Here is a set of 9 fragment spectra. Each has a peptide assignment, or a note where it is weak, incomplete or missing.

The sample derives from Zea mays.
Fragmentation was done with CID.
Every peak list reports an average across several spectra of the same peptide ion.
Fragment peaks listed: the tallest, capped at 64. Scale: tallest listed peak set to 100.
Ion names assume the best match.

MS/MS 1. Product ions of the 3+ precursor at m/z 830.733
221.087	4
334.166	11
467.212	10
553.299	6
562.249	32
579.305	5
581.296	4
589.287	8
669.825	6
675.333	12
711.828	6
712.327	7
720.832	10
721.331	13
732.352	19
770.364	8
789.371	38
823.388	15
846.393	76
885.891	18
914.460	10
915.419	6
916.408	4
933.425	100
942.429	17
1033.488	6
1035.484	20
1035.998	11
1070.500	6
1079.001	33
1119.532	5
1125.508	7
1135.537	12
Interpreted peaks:
  562.25 y5
  675.33 y6 +L
  732.35 y7 +G
  789.37 y8 +G
  846.39 y9 +G
  933.43 y10 +S
  467.21 y10^2+
  1119.53 y12 +SV
  885.89 y19^2+
  942.43 y20^2+ +I
  1035.48 y22^2+ +SV
  1079.00 y23^2+ +S
  1135.54 y24^2+ +L
  221.09 b2 +GY
  334.17 b3 +L
  914.46 b9
  915.42 y10-18
  916.41 y10-17
  589.29 b6-18
  720.83 b15-18^2+
  770.36 b16-18^2+
  721.33 b15-18^2+ M+1
  1036.00 y22^2+ M+1
Rank 1: GYLSSVIGHPTDGSSVSGGGLSQN(deam)GR, more likely than not, 80%; else GYLSSVIGHPTDGSSVSGGGLSQ(deam)NGR, less likely, 20%
The site of the modification is ambiguous.

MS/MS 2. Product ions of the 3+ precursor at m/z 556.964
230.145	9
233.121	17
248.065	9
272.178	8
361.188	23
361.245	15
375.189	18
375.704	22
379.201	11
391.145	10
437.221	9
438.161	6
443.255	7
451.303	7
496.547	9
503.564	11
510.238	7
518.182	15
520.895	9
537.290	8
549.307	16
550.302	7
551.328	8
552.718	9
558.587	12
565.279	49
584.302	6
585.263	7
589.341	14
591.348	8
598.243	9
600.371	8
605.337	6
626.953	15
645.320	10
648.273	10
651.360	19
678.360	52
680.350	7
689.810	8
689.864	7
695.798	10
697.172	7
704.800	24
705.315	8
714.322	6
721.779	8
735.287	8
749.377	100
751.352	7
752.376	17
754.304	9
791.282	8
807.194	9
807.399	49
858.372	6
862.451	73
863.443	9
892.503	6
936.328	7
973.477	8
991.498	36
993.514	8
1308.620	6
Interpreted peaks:
  361.25 y3 +LTK
  589.34 y5 +DI
  749.38 y6 +C(cam)
  375.19 y6^2+
  862.45 y7 +L
  991.50 y8 +E
  379.20 b3 +HQL
  565.28 b4 +W
  678.36 b5 +L
  807.40 b6 +E
  1308.62 b10
  230.15 y2-18
  973.48 y8-18
  361.19 b3-18
  537.29 a4
  518.18 int. ELC(cam)D
  863.44 y7 M+1
Rank 1: HQLWLELC(cam)DILTK, almost certain, 99%
Mods: carbamidomethylation on C8 | Calculated mass: 1667.8705 Da | Share of listed intensity explained: 52% | Order taken from the database: H1-L3, D9-I10, L11-K13

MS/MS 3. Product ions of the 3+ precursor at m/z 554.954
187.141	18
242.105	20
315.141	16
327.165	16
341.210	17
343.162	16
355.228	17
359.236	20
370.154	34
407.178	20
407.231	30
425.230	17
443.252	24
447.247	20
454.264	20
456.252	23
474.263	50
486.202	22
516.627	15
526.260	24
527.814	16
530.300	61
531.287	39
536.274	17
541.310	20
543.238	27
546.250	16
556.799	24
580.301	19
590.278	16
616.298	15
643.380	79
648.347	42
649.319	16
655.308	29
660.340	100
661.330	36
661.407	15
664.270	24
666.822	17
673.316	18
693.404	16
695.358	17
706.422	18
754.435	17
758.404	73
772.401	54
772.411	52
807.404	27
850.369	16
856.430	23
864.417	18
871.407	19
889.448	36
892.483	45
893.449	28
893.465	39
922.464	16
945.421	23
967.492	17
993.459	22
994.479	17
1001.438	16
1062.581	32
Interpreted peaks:
  359.24 y3 +ALR
  474.26 y4 +D
  660.34 y5 +W
  807.40 y6 +F
  864.42 y7 +G
  993.46 y8 +E
  856.43 b8
  456.25 y4-18
  425.23 b4-17
  994.48 y8 M+1
Rank 1: IQSLVEEGFWDALR, highly likely, 90%
Mods: none | Calculated mass: 1661.8413 Da | Share of listed intensity explained: 18% | Order taken from the database: I1-E6, A12-R14

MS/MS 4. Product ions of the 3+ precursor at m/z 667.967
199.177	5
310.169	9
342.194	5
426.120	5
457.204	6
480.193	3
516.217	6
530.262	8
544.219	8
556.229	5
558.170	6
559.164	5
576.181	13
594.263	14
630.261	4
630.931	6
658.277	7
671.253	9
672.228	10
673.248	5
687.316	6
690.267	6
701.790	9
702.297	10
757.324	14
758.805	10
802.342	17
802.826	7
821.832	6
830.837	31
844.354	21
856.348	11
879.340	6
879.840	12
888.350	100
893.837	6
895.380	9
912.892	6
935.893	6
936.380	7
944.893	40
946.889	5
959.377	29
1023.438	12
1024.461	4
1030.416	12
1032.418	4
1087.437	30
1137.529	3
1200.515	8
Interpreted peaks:
  310.17 y2 +YK
  457.20 y3 +M(ox)
  594.26 y4 +H
  757.32 y5 +Y
  844.35 y6 +S
  959.38 y7 +N(deam)
  480.19 y7^2+
  1030.42 y8 +A
  1087.44 y9 +G
  544.22 y9^2+
  1200.52 y10 +I
  658.28 y11^2+ +D
  701.79 y12^2+ +S
  758.81 y13^2+ +N
  830.84 y15^2+ +GS
  888.35 y16^2+ +D
  944.89 y17^2+ +L
  630.26 y17^3+
  342.19 b3 +ILD
  687.32 b7
  802.34 b8 +D
  530.26 y4-64
  895.38 y7-64
  1023.44 y9-64
  821.83 y15-18^2+
  856.35 y16-64^2+
  879.34 y16-18^2+
  879.84 y16-17^2+
  912.89 y17-64^2+
  935.89 y17-18^2+
  936.38 y17-17^2+
  199.18 a2
  702.30 y12^2+ M+1
Rank 1: ILDGSNSDIGAN(deam)SYHM(ox)YK, almost certain, 99%
Mods: deamidation on N12 and oxidation on M16 | Calculated mass: 2000.8786 Da | Share of listed intensity explained: 82% | Organism: Zea mays | Order taken from the database: G4-S5, Y17-K18

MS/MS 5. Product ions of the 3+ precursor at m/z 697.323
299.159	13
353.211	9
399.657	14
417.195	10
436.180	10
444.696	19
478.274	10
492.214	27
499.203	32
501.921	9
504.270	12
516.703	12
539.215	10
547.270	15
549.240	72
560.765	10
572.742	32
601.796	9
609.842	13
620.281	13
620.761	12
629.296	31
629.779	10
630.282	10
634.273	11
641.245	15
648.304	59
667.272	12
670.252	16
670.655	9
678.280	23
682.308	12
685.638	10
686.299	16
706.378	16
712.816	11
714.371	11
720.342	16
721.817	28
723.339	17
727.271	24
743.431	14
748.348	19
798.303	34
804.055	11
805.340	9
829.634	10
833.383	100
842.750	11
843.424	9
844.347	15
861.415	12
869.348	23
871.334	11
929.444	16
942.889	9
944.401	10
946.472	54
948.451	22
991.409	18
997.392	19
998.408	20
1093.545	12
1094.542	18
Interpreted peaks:
  492.21 y4
  549.24 y5 +G
  648.30 y6 +V
  833.38 y8 +NA
  417.20 y8^2+
  946.47 y9 +I
  1093.55 y10 +F
  547.27 y10^2+
  539.22 b6
  670.25 b7 +M
  727.27 b8 +G
  798.30 b9 +A
  399.66 b9^2+
  869.35 b10 +A
  997.39 b11 +Q
  499.20 b11^2+
  572.74 b12^2+ +F
  686.30 b14^2+ +IN
  721.82 b15^2+ +A
  630.28 y6-18
  929.44 y9-17
  620.28 b13-18^2+
  620.76 b13-17^2+
  712.82 b15-18^2+
  998.41 b11 M+1
Rank 1: HASADGMGAAQFINAVGDMAR, almost certain, 99%
Mods: none | Calculated mass: 2088.9469 Da | Share of listed intensity explained: 57% | Order taken from the database: H1-G6, D18-R21

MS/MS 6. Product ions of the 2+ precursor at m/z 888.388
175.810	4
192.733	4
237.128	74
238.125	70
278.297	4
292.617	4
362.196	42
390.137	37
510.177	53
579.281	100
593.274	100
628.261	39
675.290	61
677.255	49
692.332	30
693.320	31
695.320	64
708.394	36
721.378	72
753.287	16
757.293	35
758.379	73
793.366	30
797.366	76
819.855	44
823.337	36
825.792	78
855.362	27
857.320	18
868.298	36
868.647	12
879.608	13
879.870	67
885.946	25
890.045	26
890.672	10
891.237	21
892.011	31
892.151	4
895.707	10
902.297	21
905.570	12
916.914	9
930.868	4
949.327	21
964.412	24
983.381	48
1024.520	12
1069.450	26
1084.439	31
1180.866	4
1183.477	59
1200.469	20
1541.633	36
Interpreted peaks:
  362.20 y4
  593.27 y6 +C(cam)A
  692.33 y7 +V
  793.37 y8 +T
  819.86 y16^2+
  237.13 b2 +HV
  579.28 b6
  823.34 b8 +DE
  983.38 b9 +C(cam)
  1084.44 b10 +T
  1183.48 b11 +V
  675.29 y7-17
  879.87 prec-17^2+
  390.14 int. C(cam)AGT
Rank 1: HVAGDVDEC(cam)TVC(cam)AGTGK, almost certain, 99%
Mods: carbamidomethylation on C9 and carbamidomethylation on C12 | Calculated mass: 1774.7614 Da | Share of listed intensity explained: 40% | Order taken from the database: A3-V6, D7-E8, C12-A13, G14-K17

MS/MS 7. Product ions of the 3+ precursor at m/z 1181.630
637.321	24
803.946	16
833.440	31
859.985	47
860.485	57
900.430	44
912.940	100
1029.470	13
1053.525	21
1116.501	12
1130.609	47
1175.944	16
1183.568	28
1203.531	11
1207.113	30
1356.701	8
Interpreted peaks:
  900.43 y8
  1029.47 y9 +E
  1116.50 y10 +S
  1203.53 y11 +S
  912.94 y18^2+
  1053.53 y21^2+ +PAI
  1207.11 y24^2+ +PPI
  637.32 b6
  833.44 b8 +PV
  1130.61 b11 +PSI
  859.99 b17^2+
  1175.94 prec-17^3+
  860.49 b17^2+ M+1
Rank 1: HLASDIPVPSIPPIPAIPPIAATASSEPDAAELER, highly likely, 90%
Mods: none | Calculated mass: 3541.8668 Da | Share of listed intensity explained: 90% | Order taken from the database: H1-I6, P7-V8, P9-I11, P12-I14, P15-I17, P18-A24, P28-R35

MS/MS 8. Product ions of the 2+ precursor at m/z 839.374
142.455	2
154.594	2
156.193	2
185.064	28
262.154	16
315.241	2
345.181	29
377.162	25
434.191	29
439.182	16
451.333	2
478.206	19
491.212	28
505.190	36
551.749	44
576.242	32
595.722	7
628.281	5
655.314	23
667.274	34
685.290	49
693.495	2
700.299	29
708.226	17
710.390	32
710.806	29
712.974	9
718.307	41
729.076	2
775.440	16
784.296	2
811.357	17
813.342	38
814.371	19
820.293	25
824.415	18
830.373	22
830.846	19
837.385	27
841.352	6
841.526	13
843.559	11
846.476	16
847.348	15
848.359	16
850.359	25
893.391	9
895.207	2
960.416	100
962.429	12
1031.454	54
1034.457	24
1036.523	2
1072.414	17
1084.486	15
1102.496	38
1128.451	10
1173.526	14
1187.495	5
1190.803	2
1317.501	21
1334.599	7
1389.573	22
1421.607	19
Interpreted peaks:
  262.15 y2 +SR
  377.16 y3 +D
  434.19 y4 +G
  491.21 y5 +G
  628.28 y6 +H
  685.29 y7 +G
  813.34 y8 +Q
  960.42 y9 +F
  1031.45 y10 +A
  1102.50 y11 +A
  551.75 y11^2+
  1173.53 y12 +A
  667.27 y13^2+ +C(cam)
  710.81 y14^2+ +S
  345.18 b4
  505.19 b5 +C(cam)
  576.24 b6 +A
  718.31 b8 +AA
  1187.50 b12
  1084.49 y11-18
  700.30 b8-18
  847.35 b9-18
  830.37 prec-18^2+
  830.85 prec-17^2+
  848.36 b9-18 M+1
Rank 1: GTVSC(cam)AAAFQGHGGDSR, almost certain, 99%
Mods: carbamidomethylation on C5 | Calculated mass: 1676.7325 Da | Share of listed intensity explained: 60% | Order taken from the database: G1-V3, S16-R17

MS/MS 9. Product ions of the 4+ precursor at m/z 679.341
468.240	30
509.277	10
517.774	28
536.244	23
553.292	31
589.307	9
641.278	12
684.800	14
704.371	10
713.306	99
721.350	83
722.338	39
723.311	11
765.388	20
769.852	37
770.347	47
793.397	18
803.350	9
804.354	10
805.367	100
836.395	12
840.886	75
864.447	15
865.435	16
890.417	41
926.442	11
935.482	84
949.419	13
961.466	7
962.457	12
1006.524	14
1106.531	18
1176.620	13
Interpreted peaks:
  536.24 y4
  949.42 y7 +FHE
  641.28 y11^2+
  684.80 y12^2+ +S
  713.31 y13^2+ +G
  769.85 y14^2+ +L
  805.37 y15^2+ +A
  840.89 y16^2+ +A
  890.42 y17^2+ +V
  961.47 y19^2+ +AA
  793.40 b7
  864.45 b8 +A
  935.48 b9 +A
  468.24 b9^2+
  517.77 b10^2+ +V
  553.29 b11^2+ +A
  1176.62 b12 +A
  589.31 b19^3+
  509.28 b10-17^2+
  765.39 b17-18^2+
  770.35 y14^2+ M+1
Rank 1: HKIEEGVAAVAALGSGGFAFHEHHDK, highly likely, 90%
Mods: none | Calculated mass: 2713.3361 Da | Share of listed intensity explained: 75% | Order taken from the database: H1-V7, G16-A19, F20-E22, H23-K26